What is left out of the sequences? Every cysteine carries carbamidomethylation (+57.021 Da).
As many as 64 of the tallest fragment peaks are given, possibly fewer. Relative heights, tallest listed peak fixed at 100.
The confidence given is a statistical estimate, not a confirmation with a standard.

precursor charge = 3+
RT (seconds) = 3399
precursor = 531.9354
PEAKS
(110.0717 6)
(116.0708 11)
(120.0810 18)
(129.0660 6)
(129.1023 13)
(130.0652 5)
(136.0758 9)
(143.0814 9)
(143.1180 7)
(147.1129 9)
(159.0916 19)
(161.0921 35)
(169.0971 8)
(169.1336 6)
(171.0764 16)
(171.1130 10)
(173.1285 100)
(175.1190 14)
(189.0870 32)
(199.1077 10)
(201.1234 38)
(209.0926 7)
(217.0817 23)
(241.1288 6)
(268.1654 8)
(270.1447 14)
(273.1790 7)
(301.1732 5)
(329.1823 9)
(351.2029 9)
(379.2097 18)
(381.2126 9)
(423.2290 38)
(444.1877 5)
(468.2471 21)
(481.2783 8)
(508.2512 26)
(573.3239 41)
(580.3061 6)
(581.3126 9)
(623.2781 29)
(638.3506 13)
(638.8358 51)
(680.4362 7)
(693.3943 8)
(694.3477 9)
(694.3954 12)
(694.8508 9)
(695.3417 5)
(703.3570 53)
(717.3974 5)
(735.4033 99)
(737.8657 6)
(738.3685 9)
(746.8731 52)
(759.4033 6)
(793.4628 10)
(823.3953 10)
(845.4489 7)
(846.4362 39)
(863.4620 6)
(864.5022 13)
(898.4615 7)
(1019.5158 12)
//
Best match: TSETRPVSLDEFGR
Confidence: 0.99
Alternative assignments: -
Modifications: none; Molecular formula: C67H108N20O25; Calculated mass: 1592.7794 Da; Precursor error: +3.1 ppm; Share of listed intensity explained: 36%; Cleavages seen: 9 of 13; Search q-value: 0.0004; Protein: Mitochondrial/chloroplast ribosomal protein S9 (A0A0F7SLX7); Protein positions: 184-197
Peaks accounted for: y12++ (703.3570), y13++ (746.8731), y11++ (638.8358), a2 (161.0921), b2 (189.0870), y5 (623.2781), y4 (508.2512), y3 (379.2097), imm. F (120.0810), b2-H2O (171.0764), y1 (175.1190), y9 (1019.5158), y7 (823.3953), y12-NH3++ (694.8508), y12-H2O++ (694.3477), y13-H2O++ isotope (738.3685), y13-H2O++ (737.8657)

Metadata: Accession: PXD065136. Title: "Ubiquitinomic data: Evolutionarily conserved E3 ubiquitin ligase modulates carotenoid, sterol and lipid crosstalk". The sample was sourced from Phaffia rhodozyma. Recorded for this sample: strain: CBS 6938; genotype: wild type; material: cells; time: 12 h culture; extract: K-ε-GG ubiquitin remnant peptide enrichment. The peptides come from proteins digested with trypsin. Peptides were fragmented with HCD and the spectra were recorded on Q Exactive HF-X.